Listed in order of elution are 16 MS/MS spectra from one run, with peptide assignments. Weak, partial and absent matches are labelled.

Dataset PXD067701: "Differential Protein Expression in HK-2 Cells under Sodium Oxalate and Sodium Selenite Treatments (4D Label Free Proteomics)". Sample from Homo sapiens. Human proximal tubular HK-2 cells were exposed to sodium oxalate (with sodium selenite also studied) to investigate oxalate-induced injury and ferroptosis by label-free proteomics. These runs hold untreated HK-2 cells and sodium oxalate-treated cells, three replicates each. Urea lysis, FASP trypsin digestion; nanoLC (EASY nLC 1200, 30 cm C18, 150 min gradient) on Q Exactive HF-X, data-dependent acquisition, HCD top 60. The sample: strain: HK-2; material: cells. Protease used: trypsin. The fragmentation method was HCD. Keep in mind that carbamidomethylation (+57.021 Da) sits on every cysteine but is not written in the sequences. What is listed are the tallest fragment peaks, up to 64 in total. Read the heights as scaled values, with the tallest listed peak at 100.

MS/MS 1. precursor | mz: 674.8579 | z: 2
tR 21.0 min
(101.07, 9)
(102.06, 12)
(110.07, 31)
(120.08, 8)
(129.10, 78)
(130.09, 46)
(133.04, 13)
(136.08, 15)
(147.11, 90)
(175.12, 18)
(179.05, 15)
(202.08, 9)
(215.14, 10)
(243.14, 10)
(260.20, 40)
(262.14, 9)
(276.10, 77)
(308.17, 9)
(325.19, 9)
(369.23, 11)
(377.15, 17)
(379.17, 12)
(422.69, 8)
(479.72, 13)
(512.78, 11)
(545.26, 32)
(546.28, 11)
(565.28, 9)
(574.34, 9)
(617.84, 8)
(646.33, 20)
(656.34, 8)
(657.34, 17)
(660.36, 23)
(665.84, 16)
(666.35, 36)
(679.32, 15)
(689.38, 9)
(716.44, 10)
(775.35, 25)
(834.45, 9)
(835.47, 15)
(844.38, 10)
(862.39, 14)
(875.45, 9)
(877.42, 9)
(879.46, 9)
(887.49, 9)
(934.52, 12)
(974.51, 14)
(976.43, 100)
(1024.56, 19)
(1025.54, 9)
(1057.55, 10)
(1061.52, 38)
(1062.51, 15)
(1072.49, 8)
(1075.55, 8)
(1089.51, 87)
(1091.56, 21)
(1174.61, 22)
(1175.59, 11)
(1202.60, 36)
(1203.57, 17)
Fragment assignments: imm E at 102.06, y1-18 at 129.10, y1-17 at 130.09, imm C(cam) at 133.04, y1 at 147.11, int SN at 202.08, int LT at 215.14, y2 at 260.20, b6-18(2+) at 379.17, b7-18(2+) at 422.69, b8-18(2+) at 479.72, b4 at 545.26, precursor-18(2+) at 665.84, precursor-17(2+) at 666.35, b6 at 775.35, b7-18 at 844.38, b7 at 862.39, b8 at 976.43, a9 at 1061.52, b9-17 at 1072.49, b9 at 1089.51, y10-18 at 1174.61, y10-17 at 1175.59, b10 at 1202.60
Putative peptide: RDCLTESNLIK
Certainty: 99%
Modified residues: only the fixed ones | Explained intensity: 57% | Cleavages seen: 6 of 10

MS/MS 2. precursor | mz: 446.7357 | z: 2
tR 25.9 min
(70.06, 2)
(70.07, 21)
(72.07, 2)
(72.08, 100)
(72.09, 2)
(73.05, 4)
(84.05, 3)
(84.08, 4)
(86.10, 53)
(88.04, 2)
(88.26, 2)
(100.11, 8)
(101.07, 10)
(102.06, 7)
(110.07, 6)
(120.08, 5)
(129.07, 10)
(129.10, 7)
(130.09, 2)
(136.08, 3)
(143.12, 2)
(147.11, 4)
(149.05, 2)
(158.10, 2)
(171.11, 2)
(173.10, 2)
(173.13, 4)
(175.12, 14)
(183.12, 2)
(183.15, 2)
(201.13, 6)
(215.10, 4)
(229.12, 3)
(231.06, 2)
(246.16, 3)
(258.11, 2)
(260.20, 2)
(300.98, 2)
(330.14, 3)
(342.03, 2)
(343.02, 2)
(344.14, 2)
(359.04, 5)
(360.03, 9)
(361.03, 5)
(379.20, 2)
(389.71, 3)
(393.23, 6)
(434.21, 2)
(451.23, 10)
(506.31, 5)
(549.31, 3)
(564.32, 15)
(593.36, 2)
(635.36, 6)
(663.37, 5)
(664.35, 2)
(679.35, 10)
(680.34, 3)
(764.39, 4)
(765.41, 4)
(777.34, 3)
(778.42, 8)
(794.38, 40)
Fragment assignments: imm E-18 at 84.05, imm L/I at 86.10, a2 at 101.07, imm E at 102.06, imm F at 120.08, b2 at 129.07, y1-17 at 158.10, y1 at 175.12, y2 at 246.16, b3 at 258.11, y3 at 393.23, y4 at 506.31, y5 at 635.36, y6 at 764.39
Putative peptide: GAEELFAR
Certainty: 90%
Modified residues: none | Explained intensity: 28% | Cleavages seen: 6 of 7

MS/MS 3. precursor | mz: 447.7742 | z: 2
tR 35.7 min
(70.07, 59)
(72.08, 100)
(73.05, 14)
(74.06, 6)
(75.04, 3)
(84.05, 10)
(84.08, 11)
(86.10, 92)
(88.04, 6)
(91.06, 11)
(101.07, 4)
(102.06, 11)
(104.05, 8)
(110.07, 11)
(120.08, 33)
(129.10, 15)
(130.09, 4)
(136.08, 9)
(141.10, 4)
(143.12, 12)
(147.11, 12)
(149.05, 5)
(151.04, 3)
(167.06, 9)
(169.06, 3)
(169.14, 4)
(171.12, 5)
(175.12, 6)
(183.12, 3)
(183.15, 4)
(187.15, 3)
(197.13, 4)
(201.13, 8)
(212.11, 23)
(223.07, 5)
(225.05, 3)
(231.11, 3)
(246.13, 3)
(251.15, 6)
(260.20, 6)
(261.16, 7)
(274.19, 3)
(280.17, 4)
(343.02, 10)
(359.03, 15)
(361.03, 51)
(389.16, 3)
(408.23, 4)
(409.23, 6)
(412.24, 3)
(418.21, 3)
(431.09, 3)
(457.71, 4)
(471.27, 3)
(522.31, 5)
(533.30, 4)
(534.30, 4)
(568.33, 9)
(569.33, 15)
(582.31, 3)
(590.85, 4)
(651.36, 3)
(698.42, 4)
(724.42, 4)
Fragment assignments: no ion series assigned
Putative peptide: none found

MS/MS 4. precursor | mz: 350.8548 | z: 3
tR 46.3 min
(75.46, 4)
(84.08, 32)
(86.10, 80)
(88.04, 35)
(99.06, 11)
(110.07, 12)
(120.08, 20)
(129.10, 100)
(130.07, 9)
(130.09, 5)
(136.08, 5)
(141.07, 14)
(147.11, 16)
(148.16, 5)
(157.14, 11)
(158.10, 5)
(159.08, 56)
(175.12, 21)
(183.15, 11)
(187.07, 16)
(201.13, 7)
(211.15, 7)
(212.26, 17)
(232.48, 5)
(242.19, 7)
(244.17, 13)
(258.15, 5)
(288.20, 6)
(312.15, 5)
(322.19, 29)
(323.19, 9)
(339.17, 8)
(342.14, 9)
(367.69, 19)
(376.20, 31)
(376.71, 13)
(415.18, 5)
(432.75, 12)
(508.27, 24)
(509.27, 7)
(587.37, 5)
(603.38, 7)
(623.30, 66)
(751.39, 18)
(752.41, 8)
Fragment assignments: imm K-17 at 84.08, imm L/I at 86.10, a1 at 88.04, imm F at 120.08, y1-17 at 158.10, a2 at 159.08, y1 at 175.12, b2 at 187.07, y4(2+) at 312.15, y2 at 322.19, y5-17(2+) at 367.69, y5(2+) at 376.20, y6(2+) at 432.75, y3 at 508.27, y4 at 623.30, y5 at 751.39
Putative peptide: DALKDWFR
Certainty: 99%
Modified residues: none | Explained intensity: 58% | Cleavages seen: 6 of 7

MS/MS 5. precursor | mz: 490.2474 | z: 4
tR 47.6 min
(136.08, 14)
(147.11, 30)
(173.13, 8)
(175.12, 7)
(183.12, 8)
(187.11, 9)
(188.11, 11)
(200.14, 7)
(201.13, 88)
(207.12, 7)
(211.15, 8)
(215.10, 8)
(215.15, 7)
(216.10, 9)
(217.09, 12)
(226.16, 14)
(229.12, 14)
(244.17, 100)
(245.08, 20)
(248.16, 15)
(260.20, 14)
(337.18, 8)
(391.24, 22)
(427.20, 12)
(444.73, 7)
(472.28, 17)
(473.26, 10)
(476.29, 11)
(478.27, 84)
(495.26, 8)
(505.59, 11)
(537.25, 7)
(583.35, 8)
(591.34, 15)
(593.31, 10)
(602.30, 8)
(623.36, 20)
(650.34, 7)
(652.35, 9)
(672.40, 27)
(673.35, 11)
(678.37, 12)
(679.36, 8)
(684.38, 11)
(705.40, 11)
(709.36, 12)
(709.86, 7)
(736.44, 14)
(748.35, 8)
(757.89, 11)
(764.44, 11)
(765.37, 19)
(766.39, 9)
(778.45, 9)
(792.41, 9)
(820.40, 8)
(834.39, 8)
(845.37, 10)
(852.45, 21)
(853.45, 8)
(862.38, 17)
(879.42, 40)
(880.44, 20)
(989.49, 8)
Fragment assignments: y1 at 147.11, a2 at 201.13, b2 at 229.12, y2 at 260.20, y8(2+) at 495.26, y13(3+) at 505.59, y4 at 583.35, y10-18(2+) at 593.31, y10(2+) at 602.30, y12(2+) at 709.36, y13(2+) at 757.89, y7 at 852.45
Putative peptide: DINTPDVDVHGPDWHLK
Certainty: 90%
Modified residues: none | Explained intensity: 23% | Cleavages seen: 9 of 16

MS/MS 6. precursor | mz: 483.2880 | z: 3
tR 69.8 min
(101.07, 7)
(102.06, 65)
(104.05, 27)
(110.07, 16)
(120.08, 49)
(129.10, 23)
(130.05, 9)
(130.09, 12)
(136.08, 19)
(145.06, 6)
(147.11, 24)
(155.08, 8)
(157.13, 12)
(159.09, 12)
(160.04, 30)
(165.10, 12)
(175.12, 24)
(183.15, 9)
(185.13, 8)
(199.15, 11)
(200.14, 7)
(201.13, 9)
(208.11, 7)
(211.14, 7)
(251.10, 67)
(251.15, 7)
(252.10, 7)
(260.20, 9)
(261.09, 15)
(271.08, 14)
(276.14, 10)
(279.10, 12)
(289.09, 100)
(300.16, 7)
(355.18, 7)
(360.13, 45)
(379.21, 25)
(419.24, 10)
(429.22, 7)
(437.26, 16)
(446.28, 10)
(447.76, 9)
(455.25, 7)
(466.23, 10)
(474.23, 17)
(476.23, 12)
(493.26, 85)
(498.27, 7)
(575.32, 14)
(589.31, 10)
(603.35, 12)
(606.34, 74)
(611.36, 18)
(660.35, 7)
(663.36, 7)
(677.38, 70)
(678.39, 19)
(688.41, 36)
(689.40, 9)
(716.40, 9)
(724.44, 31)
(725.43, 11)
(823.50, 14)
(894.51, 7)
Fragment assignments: imm H at 110.07, y1-18 at 129.10, y1-17 at 130.09, b2 at 145.06, y1 at 147.11, y4 at 498.27, y5 at 611.36, y6 at 724.44, y7 at 823.50
Putative peptide: SGVNGPLVILDHVK
Certainty: 90%
Modified residues: none | Explained intensity: 12% | Cleavages seen: 6 of 13

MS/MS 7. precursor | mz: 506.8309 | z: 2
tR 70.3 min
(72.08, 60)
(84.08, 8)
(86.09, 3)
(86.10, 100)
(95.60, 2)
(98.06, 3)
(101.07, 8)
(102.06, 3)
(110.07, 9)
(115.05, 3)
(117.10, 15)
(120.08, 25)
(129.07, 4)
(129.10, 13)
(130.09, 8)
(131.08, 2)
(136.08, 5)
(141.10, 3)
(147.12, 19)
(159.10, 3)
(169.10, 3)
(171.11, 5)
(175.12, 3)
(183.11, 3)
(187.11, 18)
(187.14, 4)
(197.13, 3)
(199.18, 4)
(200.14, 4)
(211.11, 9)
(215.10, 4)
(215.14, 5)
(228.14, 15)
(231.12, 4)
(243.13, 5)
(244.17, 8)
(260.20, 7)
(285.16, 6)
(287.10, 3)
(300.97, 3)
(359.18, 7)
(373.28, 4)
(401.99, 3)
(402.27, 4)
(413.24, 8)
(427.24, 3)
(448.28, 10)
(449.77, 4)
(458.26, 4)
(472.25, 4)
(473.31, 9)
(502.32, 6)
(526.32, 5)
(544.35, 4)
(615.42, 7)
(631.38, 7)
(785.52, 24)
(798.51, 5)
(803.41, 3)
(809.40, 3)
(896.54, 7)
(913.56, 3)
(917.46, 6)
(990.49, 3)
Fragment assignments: imm V at 72.08, imm K-17 at 84.08, imm L/I at 86.10, imm Q at 101.07, imm E at 102.06, y1-18 at 129.10, y1-17 at 130.09, y1 at 147.12, int GI at 171.11, a2 at 200.14, b2-17 at 211.11, b2 at 228.14, int IE at 243.13, y2 at 260.20, b3 at 285.16, y3 at 373.28, int GIIE at 413.24, y8-18(2+) at 448.28, y4 at 502.32, y5 at 615.42, y7 at 785.52, y8-17 at 896.54, y8 at 913.56
Putative peptide: VQGIIEILK
Certainty: 99%
Modified residues: none | Explained intensity: 61% | Cleavages seen: 8 of 8

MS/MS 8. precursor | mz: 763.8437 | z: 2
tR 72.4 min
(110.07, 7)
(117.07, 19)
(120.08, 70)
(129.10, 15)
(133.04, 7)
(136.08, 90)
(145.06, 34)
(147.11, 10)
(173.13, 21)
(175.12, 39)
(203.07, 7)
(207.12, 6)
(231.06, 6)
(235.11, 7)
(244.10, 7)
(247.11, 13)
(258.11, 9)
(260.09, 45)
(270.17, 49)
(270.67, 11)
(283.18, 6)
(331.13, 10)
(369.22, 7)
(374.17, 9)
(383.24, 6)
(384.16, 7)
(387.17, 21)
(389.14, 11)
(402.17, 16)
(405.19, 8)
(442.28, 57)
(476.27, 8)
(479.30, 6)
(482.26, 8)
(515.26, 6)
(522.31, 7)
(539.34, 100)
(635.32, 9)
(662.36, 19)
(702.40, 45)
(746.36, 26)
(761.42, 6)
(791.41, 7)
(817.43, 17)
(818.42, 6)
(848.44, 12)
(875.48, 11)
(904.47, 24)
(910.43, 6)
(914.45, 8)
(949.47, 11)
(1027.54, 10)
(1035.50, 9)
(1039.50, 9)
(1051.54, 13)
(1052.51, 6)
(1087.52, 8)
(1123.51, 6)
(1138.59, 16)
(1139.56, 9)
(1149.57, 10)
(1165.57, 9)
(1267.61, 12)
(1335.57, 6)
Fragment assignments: imm F at 120.08, y1-18 at 129.10, imm C(cam) at 133.04, y1 at 147.11, a2 at 203.07, b2 at 231.06, y4 at 476.27, y5 at 662.36, y6 at 761.42, y7 at 875.48, y8 at 1035.50
Putative peptide: DDFNCNVWDTLK
Certainty: 90%
Modified residues: only the fixed ones | Explained intensity: 15% | Cleavages seen: 7 of 11

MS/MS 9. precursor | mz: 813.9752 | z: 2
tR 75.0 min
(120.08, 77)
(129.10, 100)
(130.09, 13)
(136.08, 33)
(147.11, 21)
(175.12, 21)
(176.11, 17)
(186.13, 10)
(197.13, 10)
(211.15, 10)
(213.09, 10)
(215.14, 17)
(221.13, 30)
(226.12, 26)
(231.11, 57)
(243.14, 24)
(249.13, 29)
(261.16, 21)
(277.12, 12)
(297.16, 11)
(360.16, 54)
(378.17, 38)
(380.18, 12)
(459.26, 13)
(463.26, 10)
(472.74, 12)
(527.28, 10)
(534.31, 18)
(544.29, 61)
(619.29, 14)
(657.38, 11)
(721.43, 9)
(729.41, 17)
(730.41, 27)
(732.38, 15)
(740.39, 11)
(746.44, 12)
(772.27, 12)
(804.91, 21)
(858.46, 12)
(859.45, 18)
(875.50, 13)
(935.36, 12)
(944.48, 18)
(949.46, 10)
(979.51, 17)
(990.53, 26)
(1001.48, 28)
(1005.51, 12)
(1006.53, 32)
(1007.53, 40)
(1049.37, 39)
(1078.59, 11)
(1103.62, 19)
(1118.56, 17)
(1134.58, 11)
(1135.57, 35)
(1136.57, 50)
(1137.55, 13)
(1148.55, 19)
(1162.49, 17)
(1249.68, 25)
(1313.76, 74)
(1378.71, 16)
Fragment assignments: imm Y at 136.08, y1 at 175.12, b3-17 at 297.16, y4 at 534.31, y12(2+) at 721.43, y8 at 990.53, y9 at 1103.62, y11 at 1313.76
Putative peptide: ANKPLLDEIVPVYR
Certainty: 95%
Modified residues: none | Explained intensity: 14% | Cleavages seen: 6 of 13

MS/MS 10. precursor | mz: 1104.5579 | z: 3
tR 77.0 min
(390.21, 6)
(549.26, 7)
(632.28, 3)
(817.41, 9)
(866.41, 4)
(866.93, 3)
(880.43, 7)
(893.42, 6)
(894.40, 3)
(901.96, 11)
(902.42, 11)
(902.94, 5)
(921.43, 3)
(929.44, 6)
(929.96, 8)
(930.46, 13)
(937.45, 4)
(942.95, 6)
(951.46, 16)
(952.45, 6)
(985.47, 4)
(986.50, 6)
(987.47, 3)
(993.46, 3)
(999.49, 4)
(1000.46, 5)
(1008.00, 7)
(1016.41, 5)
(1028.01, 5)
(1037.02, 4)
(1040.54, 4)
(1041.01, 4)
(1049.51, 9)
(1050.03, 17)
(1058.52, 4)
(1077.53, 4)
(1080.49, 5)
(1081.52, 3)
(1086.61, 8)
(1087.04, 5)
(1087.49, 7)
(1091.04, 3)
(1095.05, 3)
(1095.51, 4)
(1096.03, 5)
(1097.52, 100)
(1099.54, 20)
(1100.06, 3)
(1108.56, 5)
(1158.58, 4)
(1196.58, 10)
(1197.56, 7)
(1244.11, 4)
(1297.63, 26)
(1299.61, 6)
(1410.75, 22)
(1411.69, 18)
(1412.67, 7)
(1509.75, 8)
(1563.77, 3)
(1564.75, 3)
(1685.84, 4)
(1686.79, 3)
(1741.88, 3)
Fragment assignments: y3 at 390.21, y9(2+) at 549.26, b15(2+) at 866.41, b16-17(2+) at 893.42, b17-17(2+) at 942.95, b17(2+) at 951.46, b18-17(2+) at 999.49, y8 at 1000.46, b18(2+) at 1008.00, b19-18(2+) at 1049.51, b19-17(2+) at 1050.03, b19(2+) at 1058.52, b9 at 1080.49, y9 at 1097.52, b20-17(2+) at 1099.54, y10 at 1196.58, y11 at 1297.63, y25(2+) at 1411.69, y13 at 1509.75, y14-17 at 1563.77
Putative peptide: MKETAENYLGHTAK(+43.01)NAVITVPAYFNDSQR
Certainty: 15%
Alternatives: (+43.01)-MKETAENYLGHTAKNAVITVPAYFNDSQR (5%); MK(+43.01)ETAENYLGHTAKNAVITVPAYFNDSQR (5%)
Positional isomers that this scan does not fully resolve.

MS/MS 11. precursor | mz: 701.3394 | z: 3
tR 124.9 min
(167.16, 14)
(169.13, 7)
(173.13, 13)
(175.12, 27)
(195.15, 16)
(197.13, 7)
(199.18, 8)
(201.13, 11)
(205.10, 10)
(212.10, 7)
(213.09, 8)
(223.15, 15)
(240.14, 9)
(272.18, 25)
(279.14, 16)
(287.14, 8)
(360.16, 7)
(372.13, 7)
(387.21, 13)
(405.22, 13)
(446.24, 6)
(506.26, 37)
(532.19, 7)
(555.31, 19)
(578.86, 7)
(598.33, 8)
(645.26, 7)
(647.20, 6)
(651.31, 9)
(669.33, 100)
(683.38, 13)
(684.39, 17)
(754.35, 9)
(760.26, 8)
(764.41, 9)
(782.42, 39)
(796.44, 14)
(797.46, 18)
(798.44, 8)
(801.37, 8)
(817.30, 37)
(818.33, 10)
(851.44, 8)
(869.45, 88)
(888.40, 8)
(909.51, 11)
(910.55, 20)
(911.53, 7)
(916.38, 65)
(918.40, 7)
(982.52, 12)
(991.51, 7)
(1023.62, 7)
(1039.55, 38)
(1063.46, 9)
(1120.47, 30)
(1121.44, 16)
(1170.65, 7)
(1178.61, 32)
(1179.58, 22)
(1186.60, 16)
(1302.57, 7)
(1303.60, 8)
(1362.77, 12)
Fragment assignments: int LS-28 at 173.13, y1 at 175.12, int LS at 201.13, int FG at 205.10, b2 at 213.09, y2-17 at 287.14, int PNC at 372.13, y3-18 at 387.21, y3 at 405.22, y4 at 506.26, b5 at 647.20, y5-18 at 651.31, y5 at 669.33, y6-18 at 764.41, y6 at 782.42, b7 at 817.30, y7-18 at 851.44, y7 at 869.45, b8 at 916.38, y8 at 982.52, y9 at 1039.55, b9 at 1063.46, b10 at 1120.47, y10 at 1186.60, b12-18 at 1302.57
Putative peptide: DPNCCLGVFGLSLYTTER
Certainty: 99%
Modified residues: only the fixed ones | Explained intensity: 58% | Cleavages seen: 12 of 17

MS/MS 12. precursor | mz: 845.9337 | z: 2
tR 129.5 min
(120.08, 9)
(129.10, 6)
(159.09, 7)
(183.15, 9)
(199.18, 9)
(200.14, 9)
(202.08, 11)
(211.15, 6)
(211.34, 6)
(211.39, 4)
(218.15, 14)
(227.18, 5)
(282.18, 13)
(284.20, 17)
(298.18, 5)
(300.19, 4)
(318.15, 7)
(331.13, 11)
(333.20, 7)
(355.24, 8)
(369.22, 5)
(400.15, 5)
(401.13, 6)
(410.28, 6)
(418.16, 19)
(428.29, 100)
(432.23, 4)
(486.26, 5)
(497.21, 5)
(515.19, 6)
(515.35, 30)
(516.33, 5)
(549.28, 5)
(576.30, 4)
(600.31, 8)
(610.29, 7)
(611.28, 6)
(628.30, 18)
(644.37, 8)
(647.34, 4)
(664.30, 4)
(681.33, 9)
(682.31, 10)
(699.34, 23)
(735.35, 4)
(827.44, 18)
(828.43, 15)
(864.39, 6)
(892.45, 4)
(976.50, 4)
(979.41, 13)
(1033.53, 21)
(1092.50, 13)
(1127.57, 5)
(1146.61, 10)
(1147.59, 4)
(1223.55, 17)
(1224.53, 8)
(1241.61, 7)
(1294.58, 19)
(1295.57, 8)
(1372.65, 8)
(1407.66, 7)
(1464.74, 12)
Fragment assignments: y1-18 at 129.10, imm W at 159.09, b3 at 284.20, y2 at 333.20, y4 at 549.28, y6 at 735.35, y7 at 864.39, y8 at 979.41, y9 at 1092.50, y10 at 1223.55, y11 at 1294.58, y12 at 1407.66
Putative peptide: LGILAMIDEGETDWK
Certainty: 99%
Modified residues: none | Explained intensity: 18% | Cleavages seen: 9 of 14

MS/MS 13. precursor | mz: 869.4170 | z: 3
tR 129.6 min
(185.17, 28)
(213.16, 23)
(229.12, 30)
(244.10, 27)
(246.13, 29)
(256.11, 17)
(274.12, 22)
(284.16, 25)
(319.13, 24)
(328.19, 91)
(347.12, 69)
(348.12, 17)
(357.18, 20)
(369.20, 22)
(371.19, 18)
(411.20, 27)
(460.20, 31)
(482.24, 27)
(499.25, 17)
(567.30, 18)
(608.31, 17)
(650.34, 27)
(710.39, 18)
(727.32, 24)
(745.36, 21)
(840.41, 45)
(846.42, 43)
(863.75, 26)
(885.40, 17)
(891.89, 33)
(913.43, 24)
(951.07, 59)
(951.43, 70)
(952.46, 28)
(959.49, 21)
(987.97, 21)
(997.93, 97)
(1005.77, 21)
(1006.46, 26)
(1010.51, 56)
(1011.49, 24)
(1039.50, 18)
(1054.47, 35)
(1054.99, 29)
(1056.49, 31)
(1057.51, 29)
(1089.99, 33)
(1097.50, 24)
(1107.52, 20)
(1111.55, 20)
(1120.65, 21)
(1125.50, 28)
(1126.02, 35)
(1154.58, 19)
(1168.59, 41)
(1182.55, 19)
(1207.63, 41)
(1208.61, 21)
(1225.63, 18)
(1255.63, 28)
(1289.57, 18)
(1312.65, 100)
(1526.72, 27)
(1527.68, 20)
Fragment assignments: b2 at 244.10, b3 at 357.18, b5 at 499.25, y6 at 710.39, y15(2+) at 891.89, y17(2+) at 997.93, y8 at 1010.51, y18(2+) at 1054.47, y19(2+) at 1089.99, y20(2+) at 1125.50
Putative peptide: QDLAAIPDFQSGAMENWGLTTYR + a sodium ion in place of a proton (+21.982 Da) (site open)
Certainty: 35%

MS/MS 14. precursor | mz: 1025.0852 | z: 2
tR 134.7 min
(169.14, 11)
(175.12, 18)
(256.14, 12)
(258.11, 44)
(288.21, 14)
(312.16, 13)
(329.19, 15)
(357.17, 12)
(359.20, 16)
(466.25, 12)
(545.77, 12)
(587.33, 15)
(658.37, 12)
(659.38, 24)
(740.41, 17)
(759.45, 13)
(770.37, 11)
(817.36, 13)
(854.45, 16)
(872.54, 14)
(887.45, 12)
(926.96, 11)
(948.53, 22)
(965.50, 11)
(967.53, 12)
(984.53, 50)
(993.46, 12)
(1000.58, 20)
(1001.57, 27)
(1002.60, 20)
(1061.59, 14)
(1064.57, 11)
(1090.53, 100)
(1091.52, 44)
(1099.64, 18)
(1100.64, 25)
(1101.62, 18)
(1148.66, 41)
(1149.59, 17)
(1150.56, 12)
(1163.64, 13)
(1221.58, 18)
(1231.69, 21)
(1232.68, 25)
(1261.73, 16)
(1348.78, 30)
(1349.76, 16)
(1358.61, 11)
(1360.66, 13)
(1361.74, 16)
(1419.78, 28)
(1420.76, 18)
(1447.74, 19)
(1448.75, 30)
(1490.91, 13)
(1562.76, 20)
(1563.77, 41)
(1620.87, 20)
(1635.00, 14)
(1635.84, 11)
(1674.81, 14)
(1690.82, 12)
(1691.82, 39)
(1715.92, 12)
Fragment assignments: y1 at 175.12, y8 at 948.53, y9 at 1061.59, b12 at 1101.62, y10 at 1148.66, y11 at 1261.73, y12 at 1348.78, y13 at 1419.78
Putative peptide: VTITGSAASISLAQYLINAR
Certainty: 65%

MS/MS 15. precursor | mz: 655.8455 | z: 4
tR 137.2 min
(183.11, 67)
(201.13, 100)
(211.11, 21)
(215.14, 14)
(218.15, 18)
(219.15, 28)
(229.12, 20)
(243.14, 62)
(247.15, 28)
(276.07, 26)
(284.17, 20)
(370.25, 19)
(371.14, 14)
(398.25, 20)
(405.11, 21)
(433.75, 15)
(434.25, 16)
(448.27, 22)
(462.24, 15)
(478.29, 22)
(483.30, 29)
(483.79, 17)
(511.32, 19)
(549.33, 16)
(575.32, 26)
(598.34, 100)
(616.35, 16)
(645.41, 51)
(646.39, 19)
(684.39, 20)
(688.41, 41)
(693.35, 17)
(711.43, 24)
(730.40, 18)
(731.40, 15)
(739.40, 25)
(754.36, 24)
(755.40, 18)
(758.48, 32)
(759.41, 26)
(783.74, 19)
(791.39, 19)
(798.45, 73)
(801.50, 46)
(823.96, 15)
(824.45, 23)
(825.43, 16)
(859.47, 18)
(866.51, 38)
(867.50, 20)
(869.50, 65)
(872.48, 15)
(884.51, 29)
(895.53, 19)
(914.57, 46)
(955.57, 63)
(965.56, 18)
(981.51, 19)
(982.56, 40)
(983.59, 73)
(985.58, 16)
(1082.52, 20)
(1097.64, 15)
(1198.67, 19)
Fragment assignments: a2 at 201.13, b2-18 at 211.11, y2 at 218.15, b2 at 229.12, y4-18 at 370.25, b3-18 at 371.14, y9(2+) at 448.27, y10(2+) at 483.79, y7 at 645.41, y8 at 758.48, y16(2+) at 823.96, b23(3+) at 825.43, y17(2+) at 859.47, y9 at 895.53, y11 at 1097.64
Putative peptide: EVCDEVK(+43.01)AHLLADMAHISGLVAAK
Certainty: 40%

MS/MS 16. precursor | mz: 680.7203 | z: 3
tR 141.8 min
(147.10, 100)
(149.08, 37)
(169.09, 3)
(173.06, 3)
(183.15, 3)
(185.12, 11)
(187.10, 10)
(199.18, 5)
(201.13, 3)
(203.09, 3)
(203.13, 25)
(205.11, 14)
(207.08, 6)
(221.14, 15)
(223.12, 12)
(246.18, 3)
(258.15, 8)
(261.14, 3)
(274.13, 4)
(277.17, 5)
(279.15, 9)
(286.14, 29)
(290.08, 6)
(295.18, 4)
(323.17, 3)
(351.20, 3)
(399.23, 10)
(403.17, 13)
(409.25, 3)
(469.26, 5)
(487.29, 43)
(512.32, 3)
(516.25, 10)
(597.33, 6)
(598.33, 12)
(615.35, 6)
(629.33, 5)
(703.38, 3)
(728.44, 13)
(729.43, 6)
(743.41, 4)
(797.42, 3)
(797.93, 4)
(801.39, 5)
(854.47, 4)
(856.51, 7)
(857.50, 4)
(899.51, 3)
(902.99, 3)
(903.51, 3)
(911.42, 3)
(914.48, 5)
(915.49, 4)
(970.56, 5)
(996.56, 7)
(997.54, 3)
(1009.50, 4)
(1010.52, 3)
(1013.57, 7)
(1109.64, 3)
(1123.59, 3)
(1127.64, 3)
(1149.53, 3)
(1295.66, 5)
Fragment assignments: b2 at 173.06, y2 at 246.18, a3 at 258.15, b3 at 286.14, b4 at 399.23, int LCE at 403.17, y5 at 487.29, b5 at 512.32, int ILCE at 516.25, y6-18 at 597.33, y6-17 at 598.33, y6 at 615.35, y7 at 728.44, b7 at 801.39, b15(2+) at 854.47, b8 at 914.48, y9-17 at 996.56, y9 at 1013.57, y10-17 at 1109.64, b10-18 at 1123.59, b11-17 at 1295.66
Putative peptide: DGIILCELINK(+43.01)LQPGSVK
Certainty: 90%
Modified residues: carbamylation on K11 | Explained intensity: 35% | Cleavages seen: 12 of 17